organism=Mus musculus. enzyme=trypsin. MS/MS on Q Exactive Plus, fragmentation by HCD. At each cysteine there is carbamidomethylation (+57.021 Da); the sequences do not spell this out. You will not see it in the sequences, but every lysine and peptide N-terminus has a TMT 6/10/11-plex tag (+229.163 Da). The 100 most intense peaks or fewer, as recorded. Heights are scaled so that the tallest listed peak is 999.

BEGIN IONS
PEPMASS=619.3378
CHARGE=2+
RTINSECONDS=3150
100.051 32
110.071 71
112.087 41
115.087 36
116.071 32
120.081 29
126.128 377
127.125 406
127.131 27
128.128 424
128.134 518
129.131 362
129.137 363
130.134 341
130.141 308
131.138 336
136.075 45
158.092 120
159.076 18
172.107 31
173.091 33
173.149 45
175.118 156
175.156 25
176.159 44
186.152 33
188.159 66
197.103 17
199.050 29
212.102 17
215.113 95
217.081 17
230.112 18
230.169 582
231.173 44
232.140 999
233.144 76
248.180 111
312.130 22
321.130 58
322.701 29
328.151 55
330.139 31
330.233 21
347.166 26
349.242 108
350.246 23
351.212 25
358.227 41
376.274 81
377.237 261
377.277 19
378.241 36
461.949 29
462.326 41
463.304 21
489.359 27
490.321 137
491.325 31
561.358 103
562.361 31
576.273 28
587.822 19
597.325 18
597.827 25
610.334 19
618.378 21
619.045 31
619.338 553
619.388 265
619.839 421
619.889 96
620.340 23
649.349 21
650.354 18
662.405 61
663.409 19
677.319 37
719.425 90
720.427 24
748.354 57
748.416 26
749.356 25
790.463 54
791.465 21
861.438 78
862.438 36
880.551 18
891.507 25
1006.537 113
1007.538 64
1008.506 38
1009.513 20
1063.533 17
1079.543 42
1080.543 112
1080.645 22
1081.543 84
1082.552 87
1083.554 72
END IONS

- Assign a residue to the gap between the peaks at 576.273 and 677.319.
  The interval measures 101.046 and matches threonine (T), residue mass 101.048.

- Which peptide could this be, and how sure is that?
  FLATGATDGR
Conf.: firm, 99%

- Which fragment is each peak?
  [(175.12, "y1"), (232.14, "y2"), (347.17, "y3"), (576.27, "y6"), (677.32, "y7"), (748.35, "y8"), (861.44, "y9"), (377.24, "b1"), (490.32, "b2"), (561.36, "b3"), (662.41, "b4"), (719.43, "b5"), (790.46, "b6"), (891.51, "b7"), (1006.54, "b8"), (158.09, "y1-NH3"), (215.11, "y2-NH3"), (330.14, "y3-NH3"), (349.24, "a1"), (462.33, "a2"), (610.33, "precursor-H2O++"), (619.34, "precursor++"), (159.08, "internal TG"), (173.09, "internal AT"), (212.10, "internal ATG-H2O"), (217.08, "internal TD"), (230.11, "internal ATG"), (112.09, "imm R-NH3"), (120.08, "imm F"), (230.17, "intact tag"), (126.13, "reporter"), (127.13, "reporter"), (127.13, "reporter"), (128.13, "reporter"), (128.13, "reporter"), (129.13, "reporter"), (129.14, "reporter"), (130.13, "reporter"), (130.14, "reporter"), (131.14, "reporter"), (231.17, "intact tag isotope"), (233.14, "y2 isotope"), (350.25, "a1 isotope"), (378.24, "b1 isotope"), (491.33, "b2 isotope"), (562.36, "b3 isotope"), (619.84, "precursor++ isotope"), (620.34, "precursor++ 2nd isotope"), (663.41, "b4 isotope"), (720.43, "b5 isotope"), (749.36, "y8 isotope"), (791.47, "b6 isotope"), (862.44, "y9 isotope"), (1007.54, "b8 isotope")]